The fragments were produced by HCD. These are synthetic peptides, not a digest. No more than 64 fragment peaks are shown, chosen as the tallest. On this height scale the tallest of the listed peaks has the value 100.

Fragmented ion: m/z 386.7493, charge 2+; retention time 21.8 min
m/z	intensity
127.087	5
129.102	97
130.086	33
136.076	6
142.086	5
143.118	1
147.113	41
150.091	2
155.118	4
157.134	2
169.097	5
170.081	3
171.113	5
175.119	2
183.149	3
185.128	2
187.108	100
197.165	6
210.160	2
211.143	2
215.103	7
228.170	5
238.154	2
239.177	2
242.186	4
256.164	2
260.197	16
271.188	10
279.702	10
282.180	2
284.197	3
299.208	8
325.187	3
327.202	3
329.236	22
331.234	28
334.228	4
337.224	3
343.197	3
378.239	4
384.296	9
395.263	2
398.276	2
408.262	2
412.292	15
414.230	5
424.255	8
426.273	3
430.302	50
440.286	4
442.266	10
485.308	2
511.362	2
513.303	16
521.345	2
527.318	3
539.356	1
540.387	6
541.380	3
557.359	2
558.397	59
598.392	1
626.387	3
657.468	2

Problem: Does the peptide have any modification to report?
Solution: Nope.

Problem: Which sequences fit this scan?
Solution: DVKVALK, probability 99%

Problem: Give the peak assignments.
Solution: 147.113 = y(1), 260.197 = y(2), 331.234 = y(3), 430.302 = y(4), 558.397 = y(5), 279.702 = y(5)^2, 657.468 = y(6), 329.236 = y(6)^2, 215.103 = b(2), 343.197 = b(3), 442.266 = b(4), 513.303 = b(5), 626.387 = b(6), 129.102 = y(1)-18, 130.086 = y(1)-17, 242.186 = y(2)-18, 412.292 = y(4)-18, 271.188 = y(5)-17^2, 325.187 = b(3)-18, 424.255 = b(4)-18, 187.108 = a(2), 485.308 = a(5), 598.392 = a(6), 378.239 = parent-17^2, 143.118 = internal VA-28, 157.134 = internal AL-28, 171.113 = internal VA, 185.128 = internal AL, 228.170 = internal VK, 284.197 = internal VAL, 299.208 = internal KVA, 398.276 = internal VKVA